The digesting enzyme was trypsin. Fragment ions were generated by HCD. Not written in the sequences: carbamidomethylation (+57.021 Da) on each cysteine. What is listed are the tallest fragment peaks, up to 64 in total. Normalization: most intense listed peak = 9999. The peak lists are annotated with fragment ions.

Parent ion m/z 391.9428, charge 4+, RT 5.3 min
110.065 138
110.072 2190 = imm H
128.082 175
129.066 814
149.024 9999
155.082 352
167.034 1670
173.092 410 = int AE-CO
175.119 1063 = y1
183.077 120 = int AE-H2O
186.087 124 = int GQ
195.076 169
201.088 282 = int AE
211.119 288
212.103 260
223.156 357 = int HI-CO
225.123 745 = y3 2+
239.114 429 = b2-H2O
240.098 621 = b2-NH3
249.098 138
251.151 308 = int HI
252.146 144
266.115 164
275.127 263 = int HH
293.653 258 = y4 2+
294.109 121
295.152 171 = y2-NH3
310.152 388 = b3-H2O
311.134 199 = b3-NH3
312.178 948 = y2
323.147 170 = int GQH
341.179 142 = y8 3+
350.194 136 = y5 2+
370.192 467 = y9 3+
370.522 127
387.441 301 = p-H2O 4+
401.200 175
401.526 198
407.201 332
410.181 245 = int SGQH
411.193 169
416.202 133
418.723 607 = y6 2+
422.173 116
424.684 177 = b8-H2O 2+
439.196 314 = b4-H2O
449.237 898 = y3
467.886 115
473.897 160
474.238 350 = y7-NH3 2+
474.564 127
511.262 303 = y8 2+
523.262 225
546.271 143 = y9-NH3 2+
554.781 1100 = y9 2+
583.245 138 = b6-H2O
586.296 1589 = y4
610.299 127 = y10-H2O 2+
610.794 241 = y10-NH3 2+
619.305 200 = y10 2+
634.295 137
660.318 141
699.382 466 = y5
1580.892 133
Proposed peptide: QQAESGQHIHHHR [0.99]
Mods: none
Molecular formula: C64H97N27O20
Calculated mass: 1563.7403 Da
Intensity explained: 50%
Backbone bonds with an ion: 9 of 12
Precursor neutral mass: 1563.742 Da